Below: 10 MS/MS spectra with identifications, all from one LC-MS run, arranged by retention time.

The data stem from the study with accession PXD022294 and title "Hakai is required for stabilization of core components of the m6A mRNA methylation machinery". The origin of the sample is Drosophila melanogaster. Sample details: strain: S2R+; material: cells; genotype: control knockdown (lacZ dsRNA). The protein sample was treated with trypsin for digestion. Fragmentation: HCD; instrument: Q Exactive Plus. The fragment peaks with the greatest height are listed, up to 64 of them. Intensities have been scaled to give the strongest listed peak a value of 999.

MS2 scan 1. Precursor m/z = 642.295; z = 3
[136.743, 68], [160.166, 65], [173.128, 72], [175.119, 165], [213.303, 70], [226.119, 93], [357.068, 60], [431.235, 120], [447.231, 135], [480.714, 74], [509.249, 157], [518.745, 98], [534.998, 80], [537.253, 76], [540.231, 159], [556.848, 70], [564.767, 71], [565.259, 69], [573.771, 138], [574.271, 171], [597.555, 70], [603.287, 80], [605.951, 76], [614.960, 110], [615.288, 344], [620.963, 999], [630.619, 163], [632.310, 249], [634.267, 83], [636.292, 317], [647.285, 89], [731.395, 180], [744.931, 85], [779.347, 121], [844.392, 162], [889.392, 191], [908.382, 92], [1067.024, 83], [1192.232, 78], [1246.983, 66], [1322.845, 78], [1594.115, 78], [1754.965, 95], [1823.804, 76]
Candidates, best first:
1) HRFEGFDKEM[+15.9949]NANASR	90%
Molecular formula: C80H121N27O27S | Calculated mass: 1923.8646 Da | Bond coverage: 6 of 15 | Source protein: Spectrin beta chain (beta-Spec, Q00963) | Location: 886-901
Ions assigned: 620.963 -> parent-CH4SO^3+, 615.288 -> y6-NH3, 636.292 -> parent-H2O^3+, 632.310 -> y6, 889.392 -> b7, 574.271 -> b9^2+ M+1, 175.119 -> y1, 844.392 -> y8-CH4SO, 509.249 -> b8^2+, 573.771 -> b9^2+, 447.231 -> y4, 779.347 -> y7, 518.745 -> y9^2+, 908.382 -> y8, 647.285 -> b10^2+, 564.767 -> b9-H2O^2+, 565.259 -> b9-NH3^2+

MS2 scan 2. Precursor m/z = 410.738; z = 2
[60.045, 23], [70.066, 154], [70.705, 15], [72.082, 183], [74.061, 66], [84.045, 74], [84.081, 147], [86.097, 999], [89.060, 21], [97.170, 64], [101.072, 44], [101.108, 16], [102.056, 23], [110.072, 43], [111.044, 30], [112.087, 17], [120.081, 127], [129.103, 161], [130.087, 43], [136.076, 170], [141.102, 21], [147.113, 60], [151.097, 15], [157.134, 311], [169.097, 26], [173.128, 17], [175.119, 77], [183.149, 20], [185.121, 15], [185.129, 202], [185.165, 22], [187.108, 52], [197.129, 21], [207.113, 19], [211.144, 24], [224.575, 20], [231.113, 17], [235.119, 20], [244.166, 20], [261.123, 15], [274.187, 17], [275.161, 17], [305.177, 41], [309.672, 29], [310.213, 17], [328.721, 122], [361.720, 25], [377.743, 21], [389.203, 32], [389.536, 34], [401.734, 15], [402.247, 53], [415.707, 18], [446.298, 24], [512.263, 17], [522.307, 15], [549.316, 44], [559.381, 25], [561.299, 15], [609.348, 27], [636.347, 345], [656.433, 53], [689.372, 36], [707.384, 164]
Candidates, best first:
1) LASFQVR	99%
Molecular formula: C37H61N11O10 | Calculated mass: 819.4603 Da | Bond coverage: 6 of 6 | Source protein: Shattered (shtd, Q9VXV3) | Location: 1420-1426
Ions assigned: 86.097 -> immonium L/I, 636.347 -> y5, 157.134 -> a2, 185.129 -> b2, 72.082 -> immonium V, 707.384 -> y6, 120.081 -> immonium F, 175.119 -> y1, 84.045 -> immonium Q-NH3, 402.247 -> y3, 101.072 -> immonium Q, 549.316 -> y4, 689.372 -> y6-H2O, 309.672 -> y5-H2O^2+, 60.045 -> immonium S, 244.166 -> a3, 275.161 -> y4^2+, 274.187 -> y2, 112.087 -> immonium R-NH3, 401.734 -> parent-H2O^2+

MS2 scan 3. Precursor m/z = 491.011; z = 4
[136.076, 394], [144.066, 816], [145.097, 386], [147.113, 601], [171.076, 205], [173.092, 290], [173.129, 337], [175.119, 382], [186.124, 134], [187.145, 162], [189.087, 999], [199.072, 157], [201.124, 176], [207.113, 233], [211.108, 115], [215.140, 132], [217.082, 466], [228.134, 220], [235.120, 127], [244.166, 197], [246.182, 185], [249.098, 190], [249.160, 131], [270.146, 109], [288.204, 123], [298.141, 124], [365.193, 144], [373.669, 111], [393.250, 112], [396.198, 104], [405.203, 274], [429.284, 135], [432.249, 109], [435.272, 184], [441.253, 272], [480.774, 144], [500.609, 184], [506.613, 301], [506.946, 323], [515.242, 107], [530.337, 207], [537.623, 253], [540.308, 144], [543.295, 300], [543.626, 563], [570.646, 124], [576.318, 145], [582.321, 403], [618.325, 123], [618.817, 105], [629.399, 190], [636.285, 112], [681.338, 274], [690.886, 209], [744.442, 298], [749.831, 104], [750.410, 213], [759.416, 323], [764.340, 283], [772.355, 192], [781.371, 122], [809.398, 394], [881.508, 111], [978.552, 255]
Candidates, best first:
1) DTVQHSTITPHTLHFVK	99%
Molecular formula: C88H137N25O26 | Calculated mass: 1960.0167 Da | Bond coverage: 10 of 16 | Source protein: Transcription-associated protein 1 (Nipped-A, Q8I8U7) | Location: 3283-3299
Ions assigned: 189.087 -> a2, 147.113 -> y1, 217.082 -> b2, 582.321 -> y15^3+, 759.416 -> y13^2+, 506.946 -> y13^3+ M+1, 506.613 -> y13^3+, 744.442 -> y6, 441.253 -> y7^2+, 978.552 -> y8, 750.410 -> y13-H2O^2+, 690.886 -> y12^2+, 246.182 -> y2, 199.072 -> b2-H2O, 365.193 -> internal VQH, 480.774 -> y8-H2O^2+, 540.308 -> y9^2+, 298.141 -> b3-H2O, 393.250 -> y3, 881.508 -> y7, 432.249 -> y7-H2O^2+

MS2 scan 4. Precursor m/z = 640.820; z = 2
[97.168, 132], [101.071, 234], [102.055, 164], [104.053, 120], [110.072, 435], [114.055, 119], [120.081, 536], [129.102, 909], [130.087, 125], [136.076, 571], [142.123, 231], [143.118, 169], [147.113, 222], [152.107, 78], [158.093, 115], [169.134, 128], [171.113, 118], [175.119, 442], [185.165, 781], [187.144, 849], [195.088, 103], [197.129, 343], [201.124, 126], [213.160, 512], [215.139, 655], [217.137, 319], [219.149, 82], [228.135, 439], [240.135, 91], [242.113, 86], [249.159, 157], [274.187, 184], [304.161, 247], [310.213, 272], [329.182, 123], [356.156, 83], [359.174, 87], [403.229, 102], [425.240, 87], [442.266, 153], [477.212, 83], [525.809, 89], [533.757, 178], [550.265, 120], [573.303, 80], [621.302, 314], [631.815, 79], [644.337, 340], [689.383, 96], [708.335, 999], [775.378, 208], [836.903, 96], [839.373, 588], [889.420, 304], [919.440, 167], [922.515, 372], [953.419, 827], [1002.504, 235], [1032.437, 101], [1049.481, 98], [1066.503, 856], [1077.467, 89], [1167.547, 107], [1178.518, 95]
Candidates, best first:
1) LTLNMSAM[+15.9949]EVR	99%
Molecular formula: C52H93N15O18S2 | Calculated mass: 1279.6264 Da | Bond coverage: 10 of 10 | Source protein: Condensin complex subunit 1 (Cap-D2, Q9VAJ1) | Location: 974-984
Ions assigned: 708.335 -> y6, 1066.503 -> y9, 187.144 -> a2, 953.419 -> y8, 215.139 -> b2, 839.373 -> y7, 175.119 -> y1, 228.135 -> internal LN, 197.129 -> b2-H2O, 644.337 -> y6-CH4SO, 621.302 -> y5, 889.420 -> y8-CH4SO, 310.213 -> b3-H2O, 1002.504 -> y9-CH4SO, 775.378 -> y7-CH4SO, 274.187 -> y2, 533.757 -> y9^2+, 102.055 -> immonium E, 442.266 -> b4, 329.182 -> internal TLN, 550.265 -> y4, 104.053 -> immonium M, 158.093 -> y1-NH3, 1167.547 -> y10, 403.229 -> y3, 1049.481 -> y9-NH3, 425.240 -> b4-NH3, 359.174 -> internal LNM, 477.212 -> y8^2+, 573.303 -> b5, 631.815 -> parent-H2O^2+

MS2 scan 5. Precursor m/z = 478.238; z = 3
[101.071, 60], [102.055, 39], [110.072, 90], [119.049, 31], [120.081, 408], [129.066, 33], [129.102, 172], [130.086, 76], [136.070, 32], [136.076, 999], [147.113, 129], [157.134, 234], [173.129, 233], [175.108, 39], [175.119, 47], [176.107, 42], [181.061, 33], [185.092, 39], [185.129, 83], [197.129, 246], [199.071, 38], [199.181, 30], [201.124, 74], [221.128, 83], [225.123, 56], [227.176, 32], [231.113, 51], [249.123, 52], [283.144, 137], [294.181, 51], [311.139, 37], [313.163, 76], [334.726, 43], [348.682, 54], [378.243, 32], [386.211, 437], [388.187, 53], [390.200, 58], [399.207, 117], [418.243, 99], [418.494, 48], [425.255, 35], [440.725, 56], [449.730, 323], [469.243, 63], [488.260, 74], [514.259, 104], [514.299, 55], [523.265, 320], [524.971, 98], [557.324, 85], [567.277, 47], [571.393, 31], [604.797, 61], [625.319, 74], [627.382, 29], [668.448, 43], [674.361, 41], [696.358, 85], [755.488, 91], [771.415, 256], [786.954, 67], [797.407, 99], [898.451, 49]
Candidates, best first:
1) [-17.0265]-QLYFTTAHGHFK	99%
Molecular formula: C69H93N17O17 | Calculated mass: 1431.6935 Da | Bond coverage: 9 of 11 | Source protein: Uncharacterized protein DmX (Rbcn-3A, Q24593) | Location: 2226-2237
Ions assigned: 136.076 -> immonium Y, 120.081 -> immonium F, 449.730 -> y8^2+, 523.265 -> y9^2+, 197.129 -> a2, 129.102 -> y1-H2O, 283.144 -> internal YF-CO, 147.113 -> y1, 399.207 -> y7^2+, 514.259 -> y9-H2O^2+, 797.407 -> y7, 110.072 -> immonium H, 696.358 -> y6, 221.128 -> internal FT-CO, 130.086 -> y1-NH3, 313.163 -> y5^2+, 625.319 -> y5, 488.260 -> y4, 604.797 -> y10^2+, 101.071 -> immonium Q, 390.200 -> y7-H2O^2+, 440.725 -> y8-H2O^2+, 225.123 -> b2, 348.682 -> y6^2+, 388.187 -> b3, 249.123 -> internal FT, 231.113 -> internal FT-H2O, 294.181 -> y2, 898.451 -> y8, 311.139 -> internal YF

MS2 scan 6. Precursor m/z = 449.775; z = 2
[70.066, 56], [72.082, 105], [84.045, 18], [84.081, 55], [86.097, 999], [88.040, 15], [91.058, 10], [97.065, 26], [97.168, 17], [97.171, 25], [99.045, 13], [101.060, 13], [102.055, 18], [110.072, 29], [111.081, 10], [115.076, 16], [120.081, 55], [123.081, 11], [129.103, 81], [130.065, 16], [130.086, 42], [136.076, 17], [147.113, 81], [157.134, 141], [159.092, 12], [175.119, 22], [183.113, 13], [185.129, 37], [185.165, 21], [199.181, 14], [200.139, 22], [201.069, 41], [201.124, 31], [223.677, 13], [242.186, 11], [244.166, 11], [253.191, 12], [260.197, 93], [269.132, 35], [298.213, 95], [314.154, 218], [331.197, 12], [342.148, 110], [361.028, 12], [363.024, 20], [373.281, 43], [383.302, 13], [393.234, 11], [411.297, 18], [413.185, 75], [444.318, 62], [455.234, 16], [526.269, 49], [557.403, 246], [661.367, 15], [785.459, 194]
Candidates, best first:
1) LC[+125.0477]LALLK	99%
Molecular formula: C42H75N9O10S | Calculated mass: 897.5358 Da | Bond coverage: 6 of 6 | Source protein: RNA cytidine acetyltransferase (l(1)G0020, Q9W3C1) | Location: 759-765
Ions assigned: 86.097 -> immonium L/I, 557.403 -> y5, 314.154 -> a2, 785.459 -> y6, 157.134 -> internal LA-CO, 342.148 -> b2, 298.213 -> internal LAL, 260.197 -> y2, 129.103 -> y1-H2O, 147.113 -> y1, 413.185 -> internal C[+125.0477]LA, 444.318 -> y4, 84.081 -> immonium K-NH3, 526.269 -> b4, 373.281 -> y3, 130.086 -> y1-NH3, 185.129 -> internal LA, 411.297 -> internal LALL, 455.234 -> b3, 393.234 -> y6^2+, 242.186 -> y2-H2O

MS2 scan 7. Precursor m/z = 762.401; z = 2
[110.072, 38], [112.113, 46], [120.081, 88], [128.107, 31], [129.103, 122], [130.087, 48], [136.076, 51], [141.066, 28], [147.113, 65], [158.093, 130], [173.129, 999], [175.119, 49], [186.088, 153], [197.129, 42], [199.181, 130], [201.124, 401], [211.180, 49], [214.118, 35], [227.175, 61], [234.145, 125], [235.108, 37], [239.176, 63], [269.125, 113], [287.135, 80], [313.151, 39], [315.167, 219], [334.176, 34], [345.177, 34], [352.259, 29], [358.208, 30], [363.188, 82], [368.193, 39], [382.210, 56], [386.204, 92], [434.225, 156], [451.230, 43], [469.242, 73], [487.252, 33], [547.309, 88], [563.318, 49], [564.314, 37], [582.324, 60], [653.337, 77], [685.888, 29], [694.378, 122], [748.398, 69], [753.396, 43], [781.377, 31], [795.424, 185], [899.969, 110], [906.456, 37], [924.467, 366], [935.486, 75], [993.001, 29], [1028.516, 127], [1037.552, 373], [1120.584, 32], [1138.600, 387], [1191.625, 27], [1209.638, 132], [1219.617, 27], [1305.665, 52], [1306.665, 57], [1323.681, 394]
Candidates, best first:
1) TVNATLETFLAESK	99%
Molecular formula: C67H110N16O24 | Calculated mass: 1522.7879 Da | Bond coverage: 12 of 13 | Source protein: Kinesin-like protein Klp10A (Klp10A, Q960Z0) | Location: 730-743
Ions assigned: 173.129 -> a2, 201.124 -> b2, 1323.681 -> y12, 1138.600 -> y10, 1037.552 -> y9, 924.467 -> y8, 315.167 -> b3, 795.424 -> y7, 434.225 -> y4, 186.088 -> internal NA, 1209.638 -> y11, 158.093 -> internal NA-CO, 234.145 -> y2, 694.378 -> y6, 129.103 -> y1-H2O, 269.125 -> internal NAT-H2O, 386.204 -> b4, 547.309 -> y5, 120.081 -> immonium F, 363.188 -> y3, 287.135 -> internal NAT, 653.337 -> y12-H2O^2+, 469.242 -> b5-H2O, 147.113 -> y1, 582.324 -> b6-H2O, 1306.665 -> y12-NH3, 1305.665 -> y12-H2O, 130.087 -> y1-NH3, 753.396 -> parent-H2O^2+, 368.193 -> b4-H2O, 906.456 -> y8-H2O, 214.118 -> internal VN, 345.177 -> y3-H2O, 487.252 -> b5, 1120.584 -> y10-H2O, 358.208 -> a4, 1191.625 -> y11-H2O

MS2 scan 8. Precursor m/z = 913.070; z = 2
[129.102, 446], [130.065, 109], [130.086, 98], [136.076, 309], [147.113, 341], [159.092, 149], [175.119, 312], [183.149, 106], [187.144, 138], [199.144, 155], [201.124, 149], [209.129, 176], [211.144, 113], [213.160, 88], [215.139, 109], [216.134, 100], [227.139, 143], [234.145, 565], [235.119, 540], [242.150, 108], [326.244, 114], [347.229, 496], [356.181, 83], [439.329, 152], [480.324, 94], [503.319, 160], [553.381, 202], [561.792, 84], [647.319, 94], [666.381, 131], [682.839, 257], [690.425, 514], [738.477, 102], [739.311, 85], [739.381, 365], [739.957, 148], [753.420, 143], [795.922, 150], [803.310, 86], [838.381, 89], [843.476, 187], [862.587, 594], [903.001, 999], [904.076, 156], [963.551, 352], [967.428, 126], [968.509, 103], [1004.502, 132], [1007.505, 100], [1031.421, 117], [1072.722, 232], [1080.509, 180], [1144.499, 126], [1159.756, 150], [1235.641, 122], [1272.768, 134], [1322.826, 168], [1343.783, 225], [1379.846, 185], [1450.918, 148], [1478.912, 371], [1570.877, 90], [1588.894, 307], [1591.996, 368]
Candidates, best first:
1) LGLLRPIVPISYGVLSK	99%
Molecular formula: C87H149N21O21 | Calculated mass: 1824.1237 Da | Bond coverage: 10 of 16 | Source protein: Rabconnectin-3B, isoform A (Rbcn-3B, Q9W543) | Location: 851-867
Ions assigned: 862.587 -> b8, 234.145 -> y2, 690.425 -> b13^2+, 347.229 -> y3, 129.102 -> y1-H2O, 1478.912 -> b14, 1591.996 -> b15, 963.551 -> y9, 147.113 -> y1, 136.076 -> immonium Y, 1072.722 -> b10, 553.381 -> b5, 1379.846 -> b13, 1322.826 -> b12, 503.319 -> y5, 1159.756 -> b11, 201.124 -> internal IS, 739.957 -> b14^2+, 1450.918 -> a14, 753.420 -> y7, 1272.768 -> y12, 666.381 -> y6, 211.144 -> internal PI, 183.149 -> internal PI-CO, 216.134 -> y2-H2O, 130.086 -> y1-NH3, 480.324 -> b9^2+, 213.160 -> internal IV

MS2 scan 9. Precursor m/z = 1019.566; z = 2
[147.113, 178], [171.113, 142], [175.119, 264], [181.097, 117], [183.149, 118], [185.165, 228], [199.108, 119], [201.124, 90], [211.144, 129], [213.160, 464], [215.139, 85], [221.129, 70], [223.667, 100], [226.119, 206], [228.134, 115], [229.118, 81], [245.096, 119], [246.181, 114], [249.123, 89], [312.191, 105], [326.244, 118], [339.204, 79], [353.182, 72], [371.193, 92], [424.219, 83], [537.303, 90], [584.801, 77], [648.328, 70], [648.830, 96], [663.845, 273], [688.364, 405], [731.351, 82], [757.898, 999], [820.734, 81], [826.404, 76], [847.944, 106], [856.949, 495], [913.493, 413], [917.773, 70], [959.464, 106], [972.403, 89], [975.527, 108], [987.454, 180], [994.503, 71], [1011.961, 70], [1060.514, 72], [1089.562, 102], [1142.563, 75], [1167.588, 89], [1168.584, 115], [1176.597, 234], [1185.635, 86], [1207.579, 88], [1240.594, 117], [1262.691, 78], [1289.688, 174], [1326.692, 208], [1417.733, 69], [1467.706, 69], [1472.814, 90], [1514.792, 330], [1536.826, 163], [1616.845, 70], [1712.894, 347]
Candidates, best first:
1) LVLPTPQISDMELQQVVK	99%
Molecular formula: C91H156N22O28S | Calculated mass: 2037.1180 Da | Bond coverage: 9 of 17 | Source protein: Cell division cycle 5, isoform A (Cdc5, Q9W0R0) | Location: 291-308
Ions assigned: 757.898 -> y13^2+, 856.949 -> y15^2+, 213.160 -> b2, 913.493 -> y16^2+, 1712.894 -> y15, 1514.792 -> y13, 1176.597 -> y10, 185.165 -> a2, 226.119 -> internal PQ, 147.113 -> y1, 1289.688 -> y11, 171.113 -> internal PT-CO, 211.144 -> internal LP, 199.108 -> internal PT, 183.149 -> internal LP-CO, 326.244 -> b3, 181.097 -> internal PT-H2O, 228.134 -> internal QV, 246.181 -> y2, 847.944 -> y15-H2O^2+, 312.191 -> internal LPT, 1089.562 -> y9, 371.193 -> internal ELQ, 201.124 -> internal IS, 537.303 -> internal PTPQI, 424.219 -> internal PTPQ, 339.204 -> internal PQI, 353.182 -> internal ELQ-H2O, 1417.733 -> y12

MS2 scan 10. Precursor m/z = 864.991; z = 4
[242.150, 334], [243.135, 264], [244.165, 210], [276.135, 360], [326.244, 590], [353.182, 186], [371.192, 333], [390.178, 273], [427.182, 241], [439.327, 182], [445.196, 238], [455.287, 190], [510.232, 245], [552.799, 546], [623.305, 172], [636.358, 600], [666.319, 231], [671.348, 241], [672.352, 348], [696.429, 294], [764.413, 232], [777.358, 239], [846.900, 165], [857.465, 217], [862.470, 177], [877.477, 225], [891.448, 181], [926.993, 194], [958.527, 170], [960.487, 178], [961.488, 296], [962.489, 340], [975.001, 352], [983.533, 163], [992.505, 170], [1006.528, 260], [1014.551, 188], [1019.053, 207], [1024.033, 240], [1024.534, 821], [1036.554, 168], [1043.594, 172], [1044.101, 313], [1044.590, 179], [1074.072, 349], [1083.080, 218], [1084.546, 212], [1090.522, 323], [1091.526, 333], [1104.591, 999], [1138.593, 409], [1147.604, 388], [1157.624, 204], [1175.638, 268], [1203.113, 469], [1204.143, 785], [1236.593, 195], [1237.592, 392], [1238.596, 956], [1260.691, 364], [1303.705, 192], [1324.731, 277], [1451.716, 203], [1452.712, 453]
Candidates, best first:
1) VLILEQIQILEQALELHGQLAPSGVQPLHNR	99%
Molecular formula: C155H258N44O45 | Calculated mass: 3455.9253 Da | Bond coverage: 15 of 30 | Source protein: Sponge, isoform E (spg, Q9VAS8) | Location: 1568-1598
Ions assigned: 1104.591 -> y10, 1204.143 -> y22^2+, 636.358 -> y5, 326.244 -> b3, 552.799 -> y10^2+, 1138.593 -> y21-H2O^2+, 1147.604 -> y21^2+, 1260.691 -> y23^2+, 1074.072 -> y20-H2O^2+, 371.192 -> internal LEQ, 696.429 -> b6, 1175.638 -> y11, 764.413 -> y6, 1083.080 -> y20^2+, 1019.053 -> y19^2+, 1157.624 -> y11-H2O, 926.993 -> y17^2+, 353.182 -> internal LEQ-H2O, 439.327 -> b4, 862.470 -> y16^2+, 983.533 -> y18^2+